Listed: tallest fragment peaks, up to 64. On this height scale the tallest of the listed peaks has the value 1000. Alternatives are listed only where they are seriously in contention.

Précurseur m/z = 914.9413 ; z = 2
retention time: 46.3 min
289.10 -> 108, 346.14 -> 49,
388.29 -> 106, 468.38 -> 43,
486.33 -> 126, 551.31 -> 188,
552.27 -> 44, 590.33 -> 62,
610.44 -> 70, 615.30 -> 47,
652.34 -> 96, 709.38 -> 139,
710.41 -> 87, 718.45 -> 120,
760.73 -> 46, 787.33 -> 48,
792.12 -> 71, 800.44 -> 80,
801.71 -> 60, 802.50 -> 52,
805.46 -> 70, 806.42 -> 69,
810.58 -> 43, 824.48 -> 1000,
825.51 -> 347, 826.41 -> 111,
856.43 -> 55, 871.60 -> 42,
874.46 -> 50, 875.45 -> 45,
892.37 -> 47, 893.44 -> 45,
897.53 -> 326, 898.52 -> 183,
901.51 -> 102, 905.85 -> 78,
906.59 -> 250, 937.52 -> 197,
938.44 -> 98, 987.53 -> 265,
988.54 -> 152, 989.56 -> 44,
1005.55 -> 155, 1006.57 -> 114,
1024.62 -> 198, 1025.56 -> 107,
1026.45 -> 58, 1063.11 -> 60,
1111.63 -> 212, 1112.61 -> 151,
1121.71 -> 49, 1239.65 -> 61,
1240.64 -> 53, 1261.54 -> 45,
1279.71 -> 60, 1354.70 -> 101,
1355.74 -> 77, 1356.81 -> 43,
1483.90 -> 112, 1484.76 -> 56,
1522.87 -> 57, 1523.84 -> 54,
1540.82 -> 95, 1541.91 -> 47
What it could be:
  VFVEDQSSLN(+0.98)GTYVNR	0.95
Mods: deamidation on N10; Elemental formula: C79H121N21O29; Calculated monoisotopic mass: 1827.8639 Da; Precursor error: +2.3 ppm; Bonds covered: 13 of 15; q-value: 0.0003; Organism: Cutibacterium granulosum; Order not fixed by the main ion series: V1-F2, N15-R16
Fragment matches:
289.10 -> 108 <y2>, 346.14 -> 49 <b3>,
388.29 -> 106 <y3>, 468.38 -> 43 <?>,
486.33 -> 126 <?>, 551.31 -> 188 <y4>,
552.27 -> 44 <y4 isotope>, 590.33 -> 62 <b5>,
610.44 -> 70 <?>, 615.30 -> 47 <?>,
652.34 -> 96 <y5>, 709.38 -> 139 <y6>,
710.41 -> 87 <?>, 718.45 -> 120 <b6>,
760.73 -> 46 <?>, 787.33 -> 48 <b7-H2O>,
792.12 -> 71 <y14^2>, 800.44 -> 80 <?>,
801.71 -> 60 <?>, 802.50 -> 52 <?>,
805.46 -> 70 <b7>, 806.42 -> 69 <?>,
810.58 -> 43 <?>, 824.48 -> 1000 <y7>,
825.51 -> 347 <y7 isotope>, 826.41 -> 111 <?>,
856.43 -> 55 <y15-H2O^2>, 871.60 -> 42 <?>,
874.46 -> 50 <b8-H2O>, 875.45 -> 45 <?>,
892.37 -> 47 <b8>, 893.44 -> 45 <?>,
897.53 -> 326 <?>, 898.52 -> 183 <?>,
901.51 -> 102 <?>, 905.85 -> 78 <?>,
906.59 -> 250 <?>, 937.52 -> 197 <y8>,
938.44 -> 98 <y8 isotope>, 987.53 -> 265 <b9-H2O>,
988.54 -> 152 <?>, 989.56 -> 44 <?>,
1005.55 -> 155 <b9>, 1006.57 -> 114 <?>,
1024.62 -> 198 <y9>, 1025.56 -> 107 <y9 isotope>,
1026.45 -> 58 <?>, 1063.11 -> 60 <?>,
1111.63 -> 212 <y10>, 1112.61 -> 151 <y10 isotope>,
1121.71 -> 49 <?>, 1239.65 -> 61 <y11>,
1240.64 -> 53 <y11 isotope>, 1261.54 -> 45 <b12-NH3>,
1279.71 -> 60 <?>, 1354.70 -> 101 <y12>,
1355.74 -> 77 <y12 isotope>, 1356.81 -> 43 <?>,
1483.90 -> 112 <y13>, 1484.76 -> 56 <y13 isotope>,
1522.87 -> 57 <b14-H2O>, 1523.84 -> 54 <?>,
1540.82 -> 95 <b14>, 1541.91 -> 47 <b14 isotope>

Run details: Derived from Cutibacterium granulosum DSM 20700. Digestion protease: trypsin. Spectra were recorded on Orbitrap Fusion Lumos using CID fragmentation. MS2 resolution: low (0.5 m/z tolerance).